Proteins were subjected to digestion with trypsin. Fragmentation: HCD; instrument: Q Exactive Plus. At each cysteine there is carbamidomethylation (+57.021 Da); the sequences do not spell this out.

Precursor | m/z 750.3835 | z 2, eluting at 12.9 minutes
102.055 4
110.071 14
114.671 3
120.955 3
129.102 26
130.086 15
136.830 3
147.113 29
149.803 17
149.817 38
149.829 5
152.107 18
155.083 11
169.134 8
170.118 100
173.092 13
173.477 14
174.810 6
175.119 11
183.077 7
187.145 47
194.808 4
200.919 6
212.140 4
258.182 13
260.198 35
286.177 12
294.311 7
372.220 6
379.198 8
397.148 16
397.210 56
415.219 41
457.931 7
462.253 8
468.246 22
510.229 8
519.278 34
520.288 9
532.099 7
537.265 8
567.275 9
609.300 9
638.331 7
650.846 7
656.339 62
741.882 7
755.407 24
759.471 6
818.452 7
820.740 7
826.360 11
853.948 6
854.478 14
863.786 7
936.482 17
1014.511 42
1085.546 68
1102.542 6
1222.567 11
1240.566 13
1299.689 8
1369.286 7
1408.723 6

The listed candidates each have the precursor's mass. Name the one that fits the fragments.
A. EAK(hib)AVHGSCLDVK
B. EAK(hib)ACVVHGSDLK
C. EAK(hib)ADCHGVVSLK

B. For the b and y ions, the match counts are 5 for A, 12 for B and 7 for C.

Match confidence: 90%
Peak identities:
102.055  a1
110.071  imm(H)
129.102  y1-H2O
130.086  y1-NH3
147.113  y1
173.092  a2
183.077  b2-H2O
258.182  AK(hib)-CO internal
260.198  y2
286.177  AK(hib) internal
397.148  HGSD internal
397.210  b3-H2O
415.219  b3
462.253  y4
468.246  b4-H2O
519.278  y5
638.331  y6-H2O
656.339  y6
755.407  y7
854.478  y8
1014.511  y9
1085.546  y10
1222.567  b11-H2O
1240.566  b11
1299.689  y11